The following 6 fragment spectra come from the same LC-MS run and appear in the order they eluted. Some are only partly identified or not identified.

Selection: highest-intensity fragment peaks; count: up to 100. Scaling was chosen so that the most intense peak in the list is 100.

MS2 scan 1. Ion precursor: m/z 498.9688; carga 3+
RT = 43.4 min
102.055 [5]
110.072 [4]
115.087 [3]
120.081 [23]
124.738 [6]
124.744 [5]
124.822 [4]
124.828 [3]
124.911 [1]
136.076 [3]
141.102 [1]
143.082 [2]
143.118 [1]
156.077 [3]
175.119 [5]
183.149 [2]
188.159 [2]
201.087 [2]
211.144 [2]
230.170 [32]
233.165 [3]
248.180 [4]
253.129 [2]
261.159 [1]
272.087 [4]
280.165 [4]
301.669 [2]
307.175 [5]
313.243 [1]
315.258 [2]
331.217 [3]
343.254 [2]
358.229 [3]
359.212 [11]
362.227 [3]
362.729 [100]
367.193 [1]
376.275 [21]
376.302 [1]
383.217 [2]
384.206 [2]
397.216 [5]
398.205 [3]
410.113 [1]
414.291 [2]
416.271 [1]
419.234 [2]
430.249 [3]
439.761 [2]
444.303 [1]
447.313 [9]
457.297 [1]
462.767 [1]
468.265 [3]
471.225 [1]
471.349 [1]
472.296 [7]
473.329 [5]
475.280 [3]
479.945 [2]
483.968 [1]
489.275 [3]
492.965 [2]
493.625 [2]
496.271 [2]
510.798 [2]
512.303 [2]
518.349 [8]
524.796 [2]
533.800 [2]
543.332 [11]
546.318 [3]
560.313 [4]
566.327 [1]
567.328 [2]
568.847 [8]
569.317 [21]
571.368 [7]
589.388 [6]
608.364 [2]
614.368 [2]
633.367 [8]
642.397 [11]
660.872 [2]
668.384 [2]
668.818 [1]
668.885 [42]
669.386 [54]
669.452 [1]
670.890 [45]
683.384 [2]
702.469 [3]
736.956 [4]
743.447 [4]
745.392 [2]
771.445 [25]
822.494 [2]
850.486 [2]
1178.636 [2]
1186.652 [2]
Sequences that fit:
  [TMT6plex]-ELVAEIAAAK[TMT6plex], carrying a sodium ion in place of a proton (+21.982 Da) at an undetermined site, highly likely, 90%
Neutral mass: 1493.885 Da
Fragment annotation:
imm. E	102.055
intact tag	230.170
a1	331.217
b1	359.212
y1	376.275
a2	444.303
y2	447.313
y7^2	462.767
b2	472.296
precursor-18^3	492.965
y8^2	512.303
y3	518.349
y9^2	568.847
b3	571.368
y4	589.388
b4	642.397
y5	702.469

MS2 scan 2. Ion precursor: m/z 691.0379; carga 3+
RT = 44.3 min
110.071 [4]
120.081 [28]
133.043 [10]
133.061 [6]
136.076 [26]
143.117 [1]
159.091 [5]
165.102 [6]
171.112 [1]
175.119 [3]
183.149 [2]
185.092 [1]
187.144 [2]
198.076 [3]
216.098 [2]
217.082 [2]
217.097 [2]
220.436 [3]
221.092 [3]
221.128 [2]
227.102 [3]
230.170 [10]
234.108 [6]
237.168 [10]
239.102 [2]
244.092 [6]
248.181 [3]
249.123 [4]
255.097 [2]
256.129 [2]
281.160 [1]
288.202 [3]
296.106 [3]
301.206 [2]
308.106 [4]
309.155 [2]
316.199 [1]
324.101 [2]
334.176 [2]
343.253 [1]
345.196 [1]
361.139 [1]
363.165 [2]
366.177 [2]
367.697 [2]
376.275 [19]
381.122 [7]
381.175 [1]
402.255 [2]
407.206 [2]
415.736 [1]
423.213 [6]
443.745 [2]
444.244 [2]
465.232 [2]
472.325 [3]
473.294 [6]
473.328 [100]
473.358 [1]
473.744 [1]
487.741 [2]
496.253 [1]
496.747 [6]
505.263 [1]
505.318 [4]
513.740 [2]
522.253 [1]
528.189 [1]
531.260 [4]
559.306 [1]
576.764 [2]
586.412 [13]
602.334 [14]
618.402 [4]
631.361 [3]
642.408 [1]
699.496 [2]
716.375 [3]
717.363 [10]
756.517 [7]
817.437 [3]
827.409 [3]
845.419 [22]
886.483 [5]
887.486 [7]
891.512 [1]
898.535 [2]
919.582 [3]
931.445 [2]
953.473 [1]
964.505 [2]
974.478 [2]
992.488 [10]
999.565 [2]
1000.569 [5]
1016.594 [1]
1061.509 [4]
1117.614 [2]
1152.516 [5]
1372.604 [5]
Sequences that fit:
  [TMT6plex]-ATAEN[Deamidated]QFC[Carbamidomethyl]YGLLPK[TMT6plex], more likely than not, 80%
  [TMT6plex]-ATAENQ[Deamidated]FC[Carbamidomethyl]YGLLPK[TMT6plex], less likely, 15%
Organism: Oceanidesulfovibrio marinus
Neutral mass: 2070.092 Da
Fragment annotation under the best match:
imm. F	120.081
imm. C(cam)	133.043
imm. Y	136.076
int(GL-28)	143.117
int(GL)	171.112
int(N[Deamidated]Q-28)	216.098
int(YG)	221.092
intact tag	230.170
y2^2	237.168
int(N[Deamidated]Q)	244.092
int(C[Carbamidomethyl]Y-28)	296.106
b1	301.206
int(FC[Carbamidomethyl])	308.106
int(C[Carbamidomethyl]Y)	324.101
int(YGL)	334.176
y1	376.275
int(C[Carbamidomethyl]YG)	381.122
b2	402.255
b3	473.294
y2	473.328
int(FC[Carbamidomethyl]YG)	528.189
y3	586.412
b4	602.334
y4	699.496
b5	717.363
y5	756.517
b6-18	827.409
b6	845.419
y6	919.582
b7-18	974.478
b7	992.488
b8	1152.516
b10	1372.604

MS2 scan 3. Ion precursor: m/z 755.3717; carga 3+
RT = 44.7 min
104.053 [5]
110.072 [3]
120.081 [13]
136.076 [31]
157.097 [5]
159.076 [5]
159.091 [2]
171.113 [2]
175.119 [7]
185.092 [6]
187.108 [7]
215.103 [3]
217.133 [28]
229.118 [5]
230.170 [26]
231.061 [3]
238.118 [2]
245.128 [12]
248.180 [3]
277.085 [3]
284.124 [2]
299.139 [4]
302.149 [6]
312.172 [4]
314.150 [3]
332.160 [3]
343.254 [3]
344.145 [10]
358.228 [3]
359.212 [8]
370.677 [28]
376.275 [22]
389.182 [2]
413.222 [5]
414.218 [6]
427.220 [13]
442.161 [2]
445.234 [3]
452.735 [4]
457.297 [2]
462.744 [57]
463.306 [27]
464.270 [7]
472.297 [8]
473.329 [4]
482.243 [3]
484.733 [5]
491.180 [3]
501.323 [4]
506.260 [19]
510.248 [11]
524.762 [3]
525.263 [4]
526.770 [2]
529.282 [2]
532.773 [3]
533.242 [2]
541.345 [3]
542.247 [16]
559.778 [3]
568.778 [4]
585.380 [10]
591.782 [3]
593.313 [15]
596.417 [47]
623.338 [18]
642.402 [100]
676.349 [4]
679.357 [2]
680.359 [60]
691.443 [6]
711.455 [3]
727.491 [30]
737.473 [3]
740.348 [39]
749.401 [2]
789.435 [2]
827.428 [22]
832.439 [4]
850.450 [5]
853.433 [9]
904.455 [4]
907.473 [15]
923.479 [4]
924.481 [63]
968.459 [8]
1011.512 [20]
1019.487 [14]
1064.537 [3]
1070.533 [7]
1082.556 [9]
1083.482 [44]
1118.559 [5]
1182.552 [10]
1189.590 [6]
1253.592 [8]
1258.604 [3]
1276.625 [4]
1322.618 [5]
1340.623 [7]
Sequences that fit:
  [TMT6plex]-SFEM[Oxidation]IDDVASPFGC[Carbamidomethyl]SK[TMT6plex], almost certain, 99%
Calculated monoisotopic mass: 2263.0907 Da
Intensity explained: 60%
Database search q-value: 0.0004
Neutral mass: 2263.093 Da
Fragment annotation:
imm. M	104.053
imm. F	120.081
int(SP-28)	157.097
int(AS)	159.076
int(VA)	171.113
int(SP)	185.092
int(DV-28)	187.108
int(DV)	215.103
int(PF-28)	217.133
int(ID)	229.118
intact tag	230.170
int(DD)	231.061
int(PF)	245.128
int(EM[Oxidation])	277.085
int(PFG)	302.149
y3^2	312.172
int(SPF-18)	314.150
int(SPF)	332.160
int(IDD)	344.145
y1	376.275
int(SPFG)	389.182
y5^2	414.218
y6^2	462.744
y2	463.306
b2	464.270
int(M[Oxidation]IDD)	491.180
y7^2	506.260
y8-18^2	532.773
b3	593.313
y3	623.338
b4-64	676.349
y4	680.359
b4	740.348
b5-64	789.435
y5	827.428
b5	853.433
b6-64	904.455
y6	924.481
b6	968.459
y7	1011.512
b7-64	1019.487
y8-18	1064.537
y8	1082.556
b7	1083.482
b8-64	1118.559
b8	1182.552
b9-64	1189.590
b9	1253.592
b10-64	1276.625
b10-18	1322.618
b10	1340.623

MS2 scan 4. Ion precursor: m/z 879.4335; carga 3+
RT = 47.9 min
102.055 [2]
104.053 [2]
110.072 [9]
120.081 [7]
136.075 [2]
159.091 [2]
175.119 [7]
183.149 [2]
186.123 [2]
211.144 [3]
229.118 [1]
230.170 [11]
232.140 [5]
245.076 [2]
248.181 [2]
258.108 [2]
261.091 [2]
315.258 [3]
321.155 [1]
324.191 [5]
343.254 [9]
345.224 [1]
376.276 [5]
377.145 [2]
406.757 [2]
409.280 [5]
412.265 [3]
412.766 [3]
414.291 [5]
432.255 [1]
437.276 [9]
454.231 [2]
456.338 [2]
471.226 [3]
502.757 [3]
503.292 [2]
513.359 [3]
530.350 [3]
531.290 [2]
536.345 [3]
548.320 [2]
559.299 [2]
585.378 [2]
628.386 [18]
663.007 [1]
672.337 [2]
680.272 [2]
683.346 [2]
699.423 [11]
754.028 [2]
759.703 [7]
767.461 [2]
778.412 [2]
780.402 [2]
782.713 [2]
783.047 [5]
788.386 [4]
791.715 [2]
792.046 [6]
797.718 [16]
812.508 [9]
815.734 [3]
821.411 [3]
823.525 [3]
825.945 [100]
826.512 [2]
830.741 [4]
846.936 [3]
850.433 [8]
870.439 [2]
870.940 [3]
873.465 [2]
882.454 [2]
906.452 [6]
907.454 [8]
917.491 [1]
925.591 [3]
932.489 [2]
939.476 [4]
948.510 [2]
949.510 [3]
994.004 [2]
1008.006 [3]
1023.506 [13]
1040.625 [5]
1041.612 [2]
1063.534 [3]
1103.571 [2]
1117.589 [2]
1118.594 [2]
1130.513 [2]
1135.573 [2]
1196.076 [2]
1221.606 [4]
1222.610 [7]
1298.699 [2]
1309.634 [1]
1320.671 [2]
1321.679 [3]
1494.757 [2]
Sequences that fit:
  [TMT6plex]-LLENIIDEEQEHANHFDNVAG, almost certain, 99%
Calculated monoisotopic mass: 2635.2717 Da
Intensity explained: 19%
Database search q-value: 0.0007
Organism: Oceanidesulfovibrio marinus
Neutral mass: 2635.279 Da
Fragment annotation:
imm. E	102.055
imm. H	110.072
imm. F	120.081
intact tag	230.170
a1	315.258
b1	343.254
b2	456.338
b3	585.378
b4	699.423
b5	812.508
b12^2	846.936
b13^2	882.454
b6	925.591
b14^2	939.476
b15^2	1008.006
b7	1040.625
b18^2	1196.076
b9	1298.699

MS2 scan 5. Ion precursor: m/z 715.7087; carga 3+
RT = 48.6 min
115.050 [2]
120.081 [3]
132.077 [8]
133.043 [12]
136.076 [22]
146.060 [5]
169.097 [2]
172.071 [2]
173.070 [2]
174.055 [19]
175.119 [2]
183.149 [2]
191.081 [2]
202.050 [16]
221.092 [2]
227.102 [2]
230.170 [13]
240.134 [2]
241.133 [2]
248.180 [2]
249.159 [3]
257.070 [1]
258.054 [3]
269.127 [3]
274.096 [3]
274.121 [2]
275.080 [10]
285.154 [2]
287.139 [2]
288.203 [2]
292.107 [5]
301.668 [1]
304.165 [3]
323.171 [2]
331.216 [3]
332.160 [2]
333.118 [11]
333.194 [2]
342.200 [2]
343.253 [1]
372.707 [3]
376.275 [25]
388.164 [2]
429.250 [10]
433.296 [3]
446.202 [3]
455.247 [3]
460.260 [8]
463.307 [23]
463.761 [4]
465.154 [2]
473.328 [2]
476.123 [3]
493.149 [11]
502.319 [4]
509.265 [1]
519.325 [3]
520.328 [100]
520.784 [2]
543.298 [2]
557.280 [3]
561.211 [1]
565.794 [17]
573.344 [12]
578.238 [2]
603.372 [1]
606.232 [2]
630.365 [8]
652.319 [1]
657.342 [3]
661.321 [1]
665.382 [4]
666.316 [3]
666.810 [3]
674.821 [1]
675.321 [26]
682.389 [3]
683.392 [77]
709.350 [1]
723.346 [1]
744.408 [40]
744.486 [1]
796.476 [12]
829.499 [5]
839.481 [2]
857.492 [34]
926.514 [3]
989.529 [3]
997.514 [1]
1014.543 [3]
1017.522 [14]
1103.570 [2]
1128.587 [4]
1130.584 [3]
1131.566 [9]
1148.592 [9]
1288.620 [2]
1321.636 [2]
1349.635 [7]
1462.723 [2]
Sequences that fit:
  [TMT6plex]-TELGNLC[Carbamidomethyl]NW[Dioxidation]LYGSK[TMT6plex], highly likely, 90%
Calculated monoisotopic mass: 2144.0978 Da
Intensity explained: 70%
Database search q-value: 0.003
Organism: Oceanidesulfovibrio marinus
Neutral mass: 2144.104 Da
Fragment annotation:
imm. C(cam)	133.043
imm. Y	136.076
int(GN)	172.071
int(YG)	221.092
intact tag	230.170
int(LC[Carbamidomethyl])	274.121
int(C[Carbamidomethyl]N)	275.080
int(LGN)	285.154
int(W[Dioxidation]L-28)	304.165
b1	331.216
int(W[Dioxidation]L)	332.160
int(NW[Dioxidation])	333.118
y4-18^2	333.194
y4^2	342.200
y1	376.275
int(NLC[Carbamidomethyl])	388.164
int(NW[Dioxidation]L)	446.202
b2	460.260
y2	463.307
int(C[Carbamidomethyl]NW[Dioxidation])	493.149
y3-18	502.319
y3	520.328
b3	573.344
int(LC[Carbamidomethyl]NW[Dioxidation])	606.232
b4	630.365
y4-18	665.382
y4	683.392
b5	744.408
y5	796.476
a6	829.499
b6-18	839.481
b6	857.492
a7	989.529
y6-17	997.514
y6	1014.543
b7	1017.522
a8	1103.570
y7	1128.587
b8	1131.566
y8	1288.620
a9	1321.636
b9	1349.635
b10	1462.723

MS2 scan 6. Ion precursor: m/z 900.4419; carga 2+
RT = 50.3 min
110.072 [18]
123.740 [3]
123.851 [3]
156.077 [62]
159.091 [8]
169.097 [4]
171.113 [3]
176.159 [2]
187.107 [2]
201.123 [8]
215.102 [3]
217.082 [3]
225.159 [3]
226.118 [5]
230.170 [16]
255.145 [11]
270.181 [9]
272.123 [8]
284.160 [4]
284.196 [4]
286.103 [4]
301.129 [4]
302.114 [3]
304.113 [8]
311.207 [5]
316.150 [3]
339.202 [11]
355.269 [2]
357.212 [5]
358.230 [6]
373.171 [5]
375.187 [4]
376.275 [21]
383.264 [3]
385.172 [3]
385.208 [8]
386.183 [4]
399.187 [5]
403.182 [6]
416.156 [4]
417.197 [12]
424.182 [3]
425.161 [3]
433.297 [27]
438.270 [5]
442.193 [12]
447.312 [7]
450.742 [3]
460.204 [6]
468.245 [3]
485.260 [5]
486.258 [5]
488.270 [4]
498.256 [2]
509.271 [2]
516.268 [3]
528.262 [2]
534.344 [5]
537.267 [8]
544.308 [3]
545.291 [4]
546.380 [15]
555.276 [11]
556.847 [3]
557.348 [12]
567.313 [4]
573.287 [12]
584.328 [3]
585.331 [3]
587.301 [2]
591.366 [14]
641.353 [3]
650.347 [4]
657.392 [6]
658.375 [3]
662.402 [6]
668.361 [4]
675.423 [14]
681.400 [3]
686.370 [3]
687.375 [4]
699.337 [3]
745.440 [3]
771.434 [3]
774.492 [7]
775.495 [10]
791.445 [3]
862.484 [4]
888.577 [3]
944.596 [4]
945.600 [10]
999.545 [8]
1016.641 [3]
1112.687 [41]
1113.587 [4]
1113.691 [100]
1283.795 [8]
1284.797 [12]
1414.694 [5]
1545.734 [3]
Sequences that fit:
  [TMT6plex]-QWLNEVNWDMVH, almost certain, 99%
Calculated monoisotopic mass: 1798.8664 Da
Intensity explained: 22%
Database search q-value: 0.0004
Organism: Oceanidesulfovibrio marinus
Neutral mass: 1798.869 Da
Fragment annotation:
imm. H	110.072
y1	156.077
imm. W	159.091
intact tag	230.170
y2	255.145
b1	358.230
y3	386.183
y7-17^2	442.193
b2	544.308
b3	657.392
b4	771.434
b6	999.545
b7	1113.587
b9	1414.694
b10	1545.734

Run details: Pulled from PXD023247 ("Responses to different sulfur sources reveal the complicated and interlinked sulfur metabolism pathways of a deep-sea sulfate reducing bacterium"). The specimen is from Oceanidesulfovibrio marinus. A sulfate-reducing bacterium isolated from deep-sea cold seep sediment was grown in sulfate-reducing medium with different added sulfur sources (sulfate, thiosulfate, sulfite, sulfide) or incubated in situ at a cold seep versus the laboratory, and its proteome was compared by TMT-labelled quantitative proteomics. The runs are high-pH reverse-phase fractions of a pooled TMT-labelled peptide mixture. Sample conditions: run type: fraction series; strain: CS1; material: cells. Digestion protease: trypsin. Mass spectrometer Q Exactive Plus, fragmentation HCD.